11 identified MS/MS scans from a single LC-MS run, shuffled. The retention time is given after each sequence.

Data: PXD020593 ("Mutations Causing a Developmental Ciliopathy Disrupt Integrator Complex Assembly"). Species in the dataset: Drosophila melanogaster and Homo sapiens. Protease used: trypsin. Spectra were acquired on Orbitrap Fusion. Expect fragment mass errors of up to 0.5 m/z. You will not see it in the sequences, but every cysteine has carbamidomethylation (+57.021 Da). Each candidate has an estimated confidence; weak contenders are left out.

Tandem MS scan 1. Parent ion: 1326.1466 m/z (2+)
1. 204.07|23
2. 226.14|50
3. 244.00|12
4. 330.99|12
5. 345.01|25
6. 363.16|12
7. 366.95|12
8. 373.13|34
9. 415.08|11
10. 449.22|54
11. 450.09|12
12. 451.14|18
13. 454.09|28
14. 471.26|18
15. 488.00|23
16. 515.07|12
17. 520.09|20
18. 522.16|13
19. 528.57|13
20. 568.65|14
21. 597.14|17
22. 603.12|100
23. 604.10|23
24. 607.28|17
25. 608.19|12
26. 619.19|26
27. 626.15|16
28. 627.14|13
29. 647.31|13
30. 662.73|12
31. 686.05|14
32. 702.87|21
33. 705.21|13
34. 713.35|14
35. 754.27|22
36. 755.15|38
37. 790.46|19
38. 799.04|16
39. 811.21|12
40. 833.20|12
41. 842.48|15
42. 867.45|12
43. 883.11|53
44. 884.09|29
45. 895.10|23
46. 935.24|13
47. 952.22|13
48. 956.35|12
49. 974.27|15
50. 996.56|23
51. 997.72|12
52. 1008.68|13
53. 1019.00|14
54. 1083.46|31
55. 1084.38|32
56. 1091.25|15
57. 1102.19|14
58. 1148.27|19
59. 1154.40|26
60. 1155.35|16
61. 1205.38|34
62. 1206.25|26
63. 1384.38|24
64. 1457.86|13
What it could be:
1. QIPQFDDPVEQSLASLEFSAGSTGK (0.99)
Interpreted peaks: 204.07: y_2, 449.22: y_5, 520.09: y_6, 597.14: b_5-NH3, 607.28: y_7, 754.27: y_8, 883.11: y_9, 884.09: y_9 M+1, 996.56: y_10, 997.72: y_10 M+1, 1083.46: y_11, 1154.40: y_12, 1155.35: y_12 M+1, 1205.38: y_23^2, 1384.38: b_12
RT (min): 41.8

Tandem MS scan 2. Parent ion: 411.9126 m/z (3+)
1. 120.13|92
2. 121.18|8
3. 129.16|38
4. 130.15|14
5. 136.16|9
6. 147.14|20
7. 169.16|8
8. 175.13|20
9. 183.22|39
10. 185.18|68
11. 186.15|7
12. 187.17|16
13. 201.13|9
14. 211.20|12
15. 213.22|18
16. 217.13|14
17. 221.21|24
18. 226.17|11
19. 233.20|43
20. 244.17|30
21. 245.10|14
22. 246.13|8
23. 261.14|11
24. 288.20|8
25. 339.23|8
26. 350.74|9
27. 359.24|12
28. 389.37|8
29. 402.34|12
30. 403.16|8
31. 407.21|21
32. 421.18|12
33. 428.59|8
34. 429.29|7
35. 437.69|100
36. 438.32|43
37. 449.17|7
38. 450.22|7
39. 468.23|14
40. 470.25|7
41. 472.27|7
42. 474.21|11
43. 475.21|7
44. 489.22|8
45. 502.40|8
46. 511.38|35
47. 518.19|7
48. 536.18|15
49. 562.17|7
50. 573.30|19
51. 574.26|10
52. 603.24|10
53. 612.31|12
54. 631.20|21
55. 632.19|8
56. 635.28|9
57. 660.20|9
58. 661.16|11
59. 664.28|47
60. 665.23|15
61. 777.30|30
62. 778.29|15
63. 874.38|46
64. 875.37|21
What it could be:
1. VLFPIKEYPK (0.99)
Interpreted peaks: 120.13: imm F, 129.16: y_1-H2O, 136.16: imm Y, 147.14: y_1, 185.18: a_2, 213.22: b_2, 226.17: y_2-H2O, 244.17: y_2, 389.37: y_6^2, 407.21: y_3, 437.69: y_7^2, 511.38: y_8^2, 518.19: y_4-H2O, 536.18: y_4, 664.28: y_5, 665.23: y_5 M+1, 777.30: y_6, 778.29: y_6 M+1, 874.38: y_7, 875.37: y_7 M+1
RT (min): 20.0

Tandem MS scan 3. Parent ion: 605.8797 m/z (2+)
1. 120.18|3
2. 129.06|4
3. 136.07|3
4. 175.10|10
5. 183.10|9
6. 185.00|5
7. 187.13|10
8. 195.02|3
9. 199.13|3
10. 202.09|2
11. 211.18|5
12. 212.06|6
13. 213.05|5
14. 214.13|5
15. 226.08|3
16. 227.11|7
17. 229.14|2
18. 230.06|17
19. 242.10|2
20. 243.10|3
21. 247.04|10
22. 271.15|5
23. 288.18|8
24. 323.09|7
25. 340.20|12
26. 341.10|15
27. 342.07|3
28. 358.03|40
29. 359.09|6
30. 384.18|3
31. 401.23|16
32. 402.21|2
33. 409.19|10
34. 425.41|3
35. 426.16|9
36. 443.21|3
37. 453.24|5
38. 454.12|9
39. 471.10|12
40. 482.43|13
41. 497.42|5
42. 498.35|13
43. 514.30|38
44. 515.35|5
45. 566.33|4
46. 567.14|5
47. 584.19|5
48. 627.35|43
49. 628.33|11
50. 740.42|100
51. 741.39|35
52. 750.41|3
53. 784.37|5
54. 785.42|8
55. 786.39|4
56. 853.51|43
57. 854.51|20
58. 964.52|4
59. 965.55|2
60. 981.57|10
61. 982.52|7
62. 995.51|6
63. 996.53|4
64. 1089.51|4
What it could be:
1. DNQILILLLR (0.99)
Interpreted peaks: 175.10: y_1, 202.09: a_2, 212.06: b_2-H2O, 230.06: b_2, 271.15: y_2-NH3, 288.18: y_2, 341.10: b_3-NH3, 358.03: b_3, 359.09: b_3 M+1, 384.18: y_3-NH3, 401.23: y_3, 402.21: y_3 M+1, 443.21: a_4, 453.24: b_4-H2O, 454.12: b_4-NH3, 471.10: b_4, 514.30: y_4, 515.35: y_4 M+1, 566.33: b_5-H2O, 567.14: b_5-NH3, 584.19: b_5, 627.35: y_5, 628.33: y_5 M+1, 740.42: y_6, 741.39: y_6 M+1, 853.51: y_7, 854.51: y_7 M+1, 964.52: y_8-NH3, 965.55: y_8-NH3 M+1, 981.57: y_8, 982.52: y_8 M+1
RT (min): 36.3

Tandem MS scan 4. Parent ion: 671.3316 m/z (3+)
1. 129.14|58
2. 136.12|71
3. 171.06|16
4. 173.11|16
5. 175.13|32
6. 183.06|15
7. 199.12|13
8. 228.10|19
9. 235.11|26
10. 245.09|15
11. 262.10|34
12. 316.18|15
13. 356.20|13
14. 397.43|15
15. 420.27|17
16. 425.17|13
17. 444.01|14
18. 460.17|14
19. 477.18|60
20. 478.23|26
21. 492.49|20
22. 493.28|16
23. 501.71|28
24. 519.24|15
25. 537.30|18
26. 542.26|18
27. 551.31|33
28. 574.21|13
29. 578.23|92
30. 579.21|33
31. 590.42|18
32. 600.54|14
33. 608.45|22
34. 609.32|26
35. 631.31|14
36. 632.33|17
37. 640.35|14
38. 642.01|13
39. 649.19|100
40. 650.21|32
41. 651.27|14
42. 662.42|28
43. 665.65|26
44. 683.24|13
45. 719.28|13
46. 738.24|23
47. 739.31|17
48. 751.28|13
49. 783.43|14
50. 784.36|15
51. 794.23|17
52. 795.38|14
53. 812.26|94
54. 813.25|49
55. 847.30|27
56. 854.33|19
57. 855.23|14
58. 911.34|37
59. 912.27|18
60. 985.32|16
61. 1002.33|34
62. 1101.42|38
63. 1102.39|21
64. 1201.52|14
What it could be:
1. SEM[Oxidation]EGGKPVAVVYATGSSAR (0.99)
Interpreted peaks: 136.12: imm Y, 175.13: y_1, 420.27: y_4, 477.18: y_5, 478.23: y_5 M+1, 501.71: b_10^2, 542.26: b_11-H2O^2, 551.31: b_11^2, 578.23: y_6, 579.21: y_6 M+1, 649.19: y_7, 650.21: y_7 M+1, 794.23: y_8-H2O, 812.26: y_8, 813.25: y_8 M+1, 911.34: y_9, 912.27: y_9 M+1, 1002.33: b_10, 1101.42: b_11, 1102.39: b_11 M+1
RT (min): 15.2

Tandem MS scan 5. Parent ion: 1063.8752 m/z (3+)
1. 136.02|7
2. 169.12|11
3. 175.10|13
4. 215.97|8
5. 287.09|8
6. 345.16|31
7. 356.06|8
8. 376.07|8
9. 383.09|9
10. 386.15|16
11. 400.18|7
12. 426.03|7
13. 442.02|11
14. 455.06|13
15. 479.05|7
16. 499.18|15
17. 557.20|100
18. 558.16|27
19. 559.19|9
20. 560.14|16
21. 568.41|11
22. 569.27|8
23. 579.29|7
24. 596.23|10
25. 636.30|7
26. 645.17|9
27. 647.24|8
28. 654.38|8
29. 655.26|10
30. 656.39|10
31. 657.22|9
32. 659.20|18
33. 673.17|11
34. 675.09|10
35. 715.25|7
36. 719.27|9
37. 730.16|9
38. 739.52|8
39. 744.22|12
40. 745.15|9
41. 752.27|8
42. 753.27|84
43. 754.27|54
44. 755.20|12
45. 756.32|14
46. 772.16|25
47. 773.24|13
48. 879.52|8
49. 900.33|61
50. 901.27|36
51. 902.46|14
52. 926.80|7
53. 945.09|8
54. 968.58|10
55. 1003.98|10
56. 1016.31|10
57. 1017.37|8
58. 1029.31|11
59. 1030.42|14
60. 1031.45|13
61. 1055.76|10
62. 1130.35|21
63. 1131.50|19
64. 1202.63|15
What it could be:
1. VSQALCLPVSVYELVENSATEFPVPDAVR (0.99)
Interpreted peaks: 136.02: imm Y, 175.10: y_1, 287.09: a_3, 345.16: y_3, 386.15: b_4, 499.18: b_5, 557.20: y_5, 558.16: y_5 M+1, 659.20: b_6, 753.27: y_7, 754.27: y_7 M+1, 772.16: b_7, 773.24: b_7 M+1, 900.33: y_8, 901.27: y_8 M+1, 968.58: b_9, 1029.31: y_9, 1030.42: b_19^2, 1130.35: y_10, 1131.50: y_10 M+1
RT (min): 41.7

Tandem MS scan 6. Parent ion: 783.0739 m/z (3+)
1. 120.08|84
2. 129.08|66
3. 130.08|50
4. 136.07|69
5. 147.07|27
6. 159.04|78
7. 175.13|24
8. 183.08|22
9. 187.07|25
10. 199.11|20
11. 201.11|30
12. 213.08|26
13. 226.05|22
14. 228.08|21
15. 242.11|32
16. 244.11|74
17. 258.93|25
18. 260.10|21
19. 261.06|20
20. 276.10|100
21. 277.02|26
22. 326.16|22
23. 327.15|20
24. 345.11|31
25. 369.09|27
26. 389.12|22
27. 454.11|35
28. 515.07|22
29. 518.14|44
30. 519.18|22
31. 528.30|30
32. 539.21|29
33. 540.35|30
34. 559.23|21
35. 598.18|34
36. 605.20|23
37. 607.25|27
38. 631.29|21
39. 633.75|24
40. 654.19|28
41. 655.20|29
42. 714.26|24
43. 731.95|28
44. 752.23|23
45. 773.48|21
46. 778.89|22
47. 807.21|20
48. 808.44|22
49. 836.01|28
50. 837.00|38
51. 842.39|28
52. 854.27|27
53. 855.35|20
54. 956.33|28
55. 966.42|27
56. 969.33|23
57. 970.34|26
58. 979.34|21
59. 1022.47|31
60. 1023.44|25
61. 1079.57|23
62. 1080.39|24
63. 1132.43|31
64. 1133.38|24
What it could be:
1. FQLPDLQLQNQWNYTLTPK (0.99)
Interpreted peaks: 120.08: imm F, 129.08: y_1-H2O, 136.07: imm Y, 147.07: y_1, 159.04: imm W, 244.11: y_2, 276.10: b_2, 345.11: y_3, 389.12: b_3, 559.23: y_5, 714.26: b_6, 842.39: b_7, 1022.47: y_8, 1023.44: y_8 M+1
RT (min): 34.2

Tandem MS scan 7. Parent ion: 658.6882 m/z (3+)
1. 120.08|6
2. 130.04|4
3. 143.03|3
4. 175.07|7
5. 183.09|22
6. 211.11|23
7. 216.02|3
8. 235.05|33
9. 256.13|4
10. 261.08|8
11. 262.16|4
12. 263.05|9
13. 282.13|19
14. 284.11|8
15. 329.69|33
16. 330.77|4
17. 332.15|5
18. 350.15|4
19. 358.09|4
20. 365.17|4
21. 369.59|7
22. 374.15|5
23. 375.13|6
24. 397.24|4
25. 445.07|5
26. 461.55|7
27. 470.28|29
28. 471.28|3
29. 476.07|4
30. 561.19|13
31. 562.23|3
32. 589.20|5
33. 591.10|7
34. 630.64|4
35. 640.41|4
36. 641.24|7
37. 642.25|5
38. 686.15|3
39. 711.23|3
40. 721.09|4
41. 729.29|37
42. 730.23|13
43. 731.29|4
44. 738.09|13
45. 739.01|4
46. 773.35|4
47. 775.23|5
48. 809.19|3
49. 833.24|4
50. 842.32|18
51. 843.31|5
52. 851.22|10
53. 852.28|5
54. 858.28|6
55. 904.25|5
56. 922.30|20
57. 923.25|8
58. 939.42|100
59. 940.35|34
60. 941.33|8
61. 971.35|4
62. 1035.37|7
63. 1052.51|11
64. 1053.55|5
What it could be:
1. DFSQLM[Oxidation]LALPLAPWISR (0.99)
Interpreted peaks: 120.08: imm F, 175.07: y_1, 235.05: a_2, 263.05: b_2, 329.69: y_5^2, 350.15: b_3, 358.09: y_3-NH3, 375.13: y_3, 470.28: y_8^2, 561.19: y_4, 591.10: b_5, 641.24: y_5-NH3, 711.23: y_6-H2O, 729.29: y_6, 730.23: y_6 M+1, 738.09: b_6, 739.01: b_6 M+1, 833.24: b_7-H2O, 842.32: y_7, 843.31: y_7 M+1, 851.22: b_7, 852.28: b_7 M+1, 922.30: b_8, 923.25: b_8 M+1, 939.42: y_8, 940.35: y_8 M+1, 1035.37: b_9, 1052.51: y_9, 1053.55: y_9 M+1
RT (min): 42.5

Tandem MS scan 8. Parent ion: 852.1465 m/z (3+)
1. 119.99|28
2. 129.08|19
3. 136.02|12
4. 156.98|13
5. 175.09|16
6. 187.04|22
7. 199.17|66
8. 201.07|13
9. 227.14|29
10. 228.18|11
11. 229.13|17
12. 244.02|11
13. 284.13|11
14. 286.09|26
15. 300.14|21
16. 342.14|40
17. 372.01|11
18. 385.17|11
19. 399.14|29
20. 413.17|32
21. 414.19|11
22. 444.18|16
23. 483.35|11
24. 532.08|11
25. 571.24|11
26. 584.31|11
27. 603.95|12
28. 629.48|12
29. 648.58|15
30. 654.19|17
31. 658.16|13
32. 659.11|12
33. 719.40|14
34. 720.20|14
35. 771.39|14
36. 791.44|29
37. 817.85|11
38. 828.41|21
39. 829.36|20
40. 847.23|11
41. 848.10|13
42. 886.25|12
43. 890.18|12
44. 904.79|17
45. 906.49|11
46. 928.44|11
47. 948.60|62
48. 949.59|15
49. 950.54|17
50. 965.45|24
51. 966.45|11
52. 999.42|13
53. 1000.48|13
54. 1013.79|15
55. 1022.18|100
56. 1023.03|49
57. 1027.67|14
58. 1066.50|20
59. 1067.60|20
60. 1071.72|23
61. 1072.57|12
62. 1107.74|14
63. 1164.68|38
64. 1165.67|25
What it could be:
1. IIDAVFSNLTSVEVTHGISILAVR (0.99)
Interpreted peaks: 119.99: imm F, 175.09: y_1, 199.17: a_2, 227.14: b_2, 342.14: b_3, 385.17: a_4, 413.17: b_4, 414.19: b_4 M+1, 483.35: y_9^2, 571.24: y_5, 603.95: y_17^3, 771.39: y_7, 791.44: y_15^2, 828.41: y_8, 848.10: y_16^2, 948.60: y_18^2, 965.45: y_9, 966.45: y_9 M+1, 1022.18: y_19^2, 1066.50: y_10, 1071.72: y_20^2, 1164.68: y_22^2, 1165.67: y_11
RT (min): 35.2

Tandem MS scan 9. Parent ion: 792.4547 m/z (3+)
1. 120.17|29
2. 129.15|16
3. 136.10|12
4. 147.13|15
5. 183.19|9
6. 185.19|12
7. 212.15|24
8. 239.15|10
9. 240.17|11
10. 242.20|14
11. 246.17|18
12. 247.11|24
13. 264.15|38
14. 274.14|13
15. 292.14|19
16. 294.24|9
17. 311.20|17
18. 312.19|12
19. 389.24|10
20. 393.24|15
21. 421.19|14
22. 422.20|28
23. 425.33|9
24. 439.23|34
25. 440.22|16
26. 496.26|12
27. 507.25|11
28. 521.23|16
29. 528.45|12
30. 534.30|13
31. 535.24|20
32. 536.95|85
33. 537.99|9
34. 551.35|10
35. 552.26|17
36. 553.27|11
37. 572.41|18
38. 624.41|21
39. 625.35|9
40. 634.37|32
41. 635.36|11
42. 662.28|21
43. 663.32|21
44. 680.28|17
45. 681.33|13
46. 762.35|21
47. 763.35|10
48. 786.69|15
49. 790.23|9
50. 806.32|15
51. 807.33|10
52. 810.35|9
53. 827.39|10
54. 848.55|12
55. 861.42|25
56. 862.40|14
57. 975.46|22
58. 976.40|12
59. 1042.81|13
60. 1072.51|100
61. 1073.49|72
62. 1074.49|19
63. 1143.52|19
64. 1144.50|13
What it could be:
1. QYFIQKPLTLAPNVQLQFVK (0.99)
Interpreted peaks: 120.17: imm F, 136.10: imm Y, 147.13: y_1, 246.17: y_2, 264.15: a_2, 292.14: b_2, 393.24: y_3, 439.23: b_3, 521.23: y_4, 535.24: b_4-NH3, 536.95: y_9^2, 552.26: b_4, 572.41: y_10^2, 634.37: y_5, 635.36: y_5 M+1, 662.28: b_5-H2O, 680.28: b_5, 762.35: y_6, 763.35: y_6 M+1, 786.69: p-H2O^3, 848.55: y_15^2, 861.42: y_7, 862.40: y_7 M+1, 975.46: y_8, 976.40: y_8 M+1, 1042.81: y_18^2, 1072.51: y_9, 1073.49: y_9 M+1, 1143.52: y_10, 1144.50: y_10 M+1
RT (min): 29.6

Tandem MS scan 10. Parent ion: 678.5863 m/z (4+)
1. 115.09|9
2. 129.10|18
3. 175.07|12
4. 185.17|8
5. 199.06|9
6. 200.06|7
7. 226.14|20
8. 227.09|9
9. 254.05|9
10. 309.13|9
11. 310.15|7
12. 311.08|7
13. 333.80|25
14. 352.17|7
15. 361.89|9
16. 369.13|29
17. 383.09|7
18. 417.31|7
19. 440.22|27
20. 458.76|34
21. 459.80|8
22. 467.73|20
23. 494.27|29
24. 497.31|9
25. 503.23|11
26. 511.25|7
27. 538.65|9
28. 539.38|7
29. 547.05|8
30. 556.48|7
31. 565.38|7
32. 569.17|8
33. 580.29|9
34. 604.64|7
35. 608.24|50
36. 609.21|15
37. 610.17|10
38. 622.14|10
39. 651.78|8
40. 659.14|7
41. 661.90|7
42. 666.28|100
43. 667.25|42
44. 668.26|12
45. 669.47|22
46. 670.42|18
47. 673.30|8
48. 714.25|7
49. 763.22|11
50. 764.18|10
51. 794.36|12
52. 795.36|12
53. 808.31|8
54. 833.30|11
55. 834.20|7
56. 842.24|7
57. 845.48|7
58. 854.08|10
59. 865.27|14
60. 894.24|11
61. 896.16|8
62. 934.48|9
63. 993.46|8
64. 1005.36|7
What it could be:
1. RPEPQPQTAAGGQGSQQQAQPEAPPR (0.99)
Interpreted peaks: 129.10: a_1, 175.07: y_1, 185.17: y_3^2, 226.14: a_2, 254.05: b_2, 333.80: y_6^2, 352.17: y_3-NH3, 369.13: y_3, 383.09: b_3, 417.31: b_7^2, 440.22: y_4, 458.76: b_8-H2O^2, 467.73: b_8^2, 497.31: y_9^2, 503.23: b_9^2, 538.65: b_10^2, 569.17: y_5, 580.29: a_5, 608.24: b_5, 609.21: b_5 M+1, 666.28: y_6, 667.25: y_6 M+1, 794.36: y_7, 833.30: b_7, 834.20: b_7 M+1, 854.08: y_17^2, 865.27: y_8, 934.48: b_8, 993.46: y_9, 1005.36: b_9
RT (min): 12.3

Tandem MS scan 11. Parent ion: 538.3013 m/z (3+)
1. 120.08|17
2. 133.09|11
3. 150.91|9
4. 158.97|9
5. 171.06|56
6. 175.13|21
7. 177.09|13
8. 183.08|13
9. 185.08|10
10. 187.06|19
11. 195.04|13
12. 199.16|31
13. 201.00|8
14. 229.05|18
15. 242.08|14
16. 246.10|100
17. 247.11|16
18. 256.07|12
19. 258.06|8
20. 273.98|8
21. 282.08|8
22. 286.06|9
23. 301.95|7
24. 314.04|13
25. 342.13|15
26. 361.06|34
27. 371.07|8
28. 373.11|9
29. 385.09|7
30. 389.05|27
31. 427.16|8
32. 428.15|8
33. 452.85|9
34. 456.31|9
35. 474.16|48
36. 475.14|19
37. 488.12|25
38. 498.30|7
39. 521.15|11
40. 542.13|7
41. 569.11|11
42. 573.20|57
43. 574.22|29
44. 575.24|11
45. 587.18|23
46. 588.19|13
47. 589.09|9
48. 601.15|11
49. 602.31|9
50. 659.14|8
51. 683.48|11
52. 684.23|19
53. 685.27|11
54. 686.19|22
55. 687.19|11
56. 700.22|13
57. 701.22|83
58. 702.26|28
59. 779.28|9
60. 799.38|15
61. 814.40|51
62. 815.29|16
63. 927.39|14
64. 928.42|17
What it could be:
1. VVDASDVLLQVLDAR (0.99)
Interpreted peaks: 171.06: a_2, 175.13: y_1, 199.16: b_2, 229.05: y_2-NH3, 246.10: y_2, 286.06: a_3, 314.04: b_3, 361.06: y_3, 385.09: b_4, 474.16: y_4, 475.14: y_4 M+1, 573.20: y_5, 574.22: y_5 M+1, 587.18: b_6, 684.23: b_13^2 or y_6-NH3, 686.19: b_7, 687.19: b_7 M+1, 701.22: y_6, 702.26: y_6 M+1, 799.38: b_8, 814.40: y_7, 815.29: y_7 M+1, 927.39: y_8
RT (min): 36.3